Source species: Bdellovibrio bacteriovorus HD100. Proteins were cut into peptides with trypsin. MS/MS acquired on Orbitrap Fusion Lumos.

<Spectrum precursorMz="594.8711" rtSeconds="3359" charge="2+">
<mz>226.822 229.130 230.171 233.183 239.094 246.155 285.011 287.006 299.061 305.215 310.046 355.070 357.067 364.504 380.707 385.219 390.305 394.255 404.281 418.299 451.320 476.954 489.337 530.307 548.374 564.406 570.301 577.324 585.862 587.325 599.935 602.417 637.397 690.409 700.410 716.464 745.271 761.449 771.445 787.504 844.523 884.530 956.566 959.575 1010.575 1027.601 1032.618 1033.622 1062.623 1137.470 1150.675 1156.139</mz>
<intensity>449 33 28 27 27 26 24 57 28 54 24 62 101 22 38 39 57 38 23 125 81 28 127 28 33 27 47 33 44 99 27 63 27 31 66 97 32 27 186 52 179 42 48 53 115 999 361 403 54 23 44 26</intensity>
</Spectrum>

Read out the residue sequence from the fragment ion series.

Precursor m/z = 594.8711, charge = 2+, neutral mass = 1187.728 Da.

Reading from the C-terminal end, the y series starts at water plus a proton (19.018):
y2 246.155: +227.137 = tentatively A + R, or L/I + N, or Q + V, order unknown
y? 530.307: +284.152 = tentatively Q + R, order unknown
y? 587.325: +57.018 = G
y? 700.410: +113.085 = L/I
y? 771.445: +71.035 = A
The whole peptide (MH+) lies 417.29 above the last y ion, matching L/I with the terminal +304.21

The b-ion series, read from the N-terminus, with a start of 1.007 (one proton):
b1 418.299: +417.292 = L/I with the terminal +304.21
b2 489.337: +71.038 = A
b3 602.417: +113.080 = L/I
b? 716.464: +114.047 = a gap consistent with N, or G + G
b? 787.504: +71.040 = A
b? 844.523: +57.019 = G
Gap from the last b ion to MH+ - H2O: 326.20 = unidentified residues

Given the precursor mass, the b ion at 716.464 and the y ion at 530.307 break bonds that are 57.03 apart: G
Given the precursor mass, the b ion at 844.523 and the y ion at 246.155 break bonds that are 99.06 apart: V

Sequence with mass gaps: [TMTpro]-LALGGAGV<227.137>. Leu and Ile weigh the same, so both are written L.

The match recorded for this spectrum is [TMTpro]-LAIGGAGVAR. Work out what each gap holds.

227.137 = AR (calculated 227.138)
Calculated mass 1187.731 Da; observed 1187.728 Da.

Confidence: confident
What each peak is:
- y2, 246.155
- y6, 530.307
- y7, 587.325
- y8, 700.410
- y9, 771.445
- b1, 418.299
- b2, 489.337
- b3, 602.417
- b5, 716.464
- b6, 787.504
- b7, 844.523
- y2-NH3, 229.130
- y4-NH3, 385.219
- y7-NH3, 570.301
- a1, 390.305
- precursor-H2O 2+, 585.862
- whole tag, 305.215